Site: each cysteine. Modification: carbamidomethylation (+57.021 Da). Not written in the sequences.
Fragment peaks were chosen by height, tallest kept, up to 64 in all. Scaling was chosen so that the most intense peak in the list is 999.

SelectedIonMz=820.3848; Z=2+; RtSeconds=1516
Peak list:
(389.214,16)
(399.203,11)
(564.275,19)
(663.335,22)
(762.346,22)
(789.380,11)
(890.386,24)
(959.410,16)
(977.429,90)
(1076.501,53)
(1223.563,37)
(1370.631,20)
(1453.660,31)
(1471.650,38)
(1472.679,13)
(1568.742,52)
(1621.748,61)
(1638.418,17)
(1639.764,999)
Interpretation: APTFFVSQEDHSFK
Estimated probability: 99%
Next best: -
Modified residues: none | Theoretical neutral mass: 1638.7678 Da | Protein: 1,3-beta-glucan synthase (PDIGIT_LOCUS12006, A0A9W4XSC3) | Taxon: Periconia digitata | Order not shown by the fragments: P2-T3, E9-K14
Annotation:
m/z 1639.764: precursor
m/z 977.429: y8
m/z 1076.501: y9
m/z 1568.742: y13
m/z 1223.563: y10
m/z 1453.660: y12-H2O
m/z 890.386: y7
m/z 762.346: y6
m/z 1370.631: y11
m/z 564.275: b5
m/z 959.410: y8-H2O
m/z 399.203: b4-H2O

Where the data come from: The origin of the sample is Periconia digitata. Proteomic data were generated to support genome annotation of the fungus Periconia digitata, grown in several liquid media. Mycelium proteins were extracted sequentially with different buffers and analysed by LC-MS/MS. Recorded for this sample: strain: Y3 (CNCM I-4278); material: mycelium. Proteins were proteolysed with trypsin. Spectra were acquired on timsTOF Pro.